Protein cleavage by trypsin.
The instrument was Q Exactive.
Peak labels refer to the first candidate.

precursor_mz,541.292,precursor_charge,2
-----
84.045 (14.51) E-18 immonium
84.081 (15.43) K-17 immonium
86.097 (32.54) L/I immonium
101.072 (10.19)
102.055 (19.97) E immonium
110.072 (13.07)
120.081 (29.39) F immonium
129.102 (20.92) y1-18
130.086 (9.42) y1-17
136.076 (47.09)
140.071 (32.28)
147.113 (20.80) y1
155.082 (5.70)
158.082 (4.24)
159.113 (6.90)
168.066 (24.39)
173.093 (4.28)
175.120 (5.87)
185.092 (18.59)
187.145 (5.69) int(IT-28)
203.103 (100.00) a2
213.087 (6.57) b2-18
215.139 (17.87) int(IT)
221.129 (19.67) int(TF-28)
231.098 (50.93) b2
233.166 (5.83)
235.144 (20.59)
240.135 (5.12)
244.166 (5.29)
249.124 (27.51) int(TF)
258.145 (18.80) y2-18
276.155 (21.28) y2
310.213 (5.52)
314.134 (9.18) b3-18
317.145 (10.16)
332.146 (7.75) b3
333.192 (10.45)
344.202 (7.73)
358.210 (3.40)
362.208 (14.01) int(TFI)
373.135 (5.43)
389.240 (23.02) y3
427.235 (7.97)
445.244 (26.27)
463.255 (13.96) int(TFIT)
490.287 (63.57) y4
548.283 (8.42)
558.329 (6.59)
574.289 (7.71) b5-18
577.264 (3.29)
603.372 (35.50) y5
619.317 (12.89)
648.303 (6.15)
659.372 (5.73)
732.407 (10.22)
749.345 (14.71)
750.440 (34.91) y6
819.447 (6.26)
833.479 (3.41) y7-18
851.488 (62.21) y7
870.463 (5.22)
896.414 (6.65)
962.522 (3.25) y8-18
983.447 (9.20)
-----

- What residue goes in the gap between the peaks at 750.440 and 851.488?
  The interval measures 101.048 and matches threonine (T), residue mass 101.048.

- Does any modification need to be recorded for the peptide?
  Modifications to report: none.

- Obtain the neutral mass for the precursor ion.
  1080.569 Da, found by subtracting 1.00728 from the m/z and multiplying the difference by 2.

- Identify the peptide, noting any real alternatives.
  TETFITLEK, 0.99
Likely co-fragmented peptide: VSFTADEWK, 2+, precursor 541.76. Ions: 333.192 y2; 577.264 y4; 648.303 y5; 749.345 y6; 896.414 y7; 983.447 y8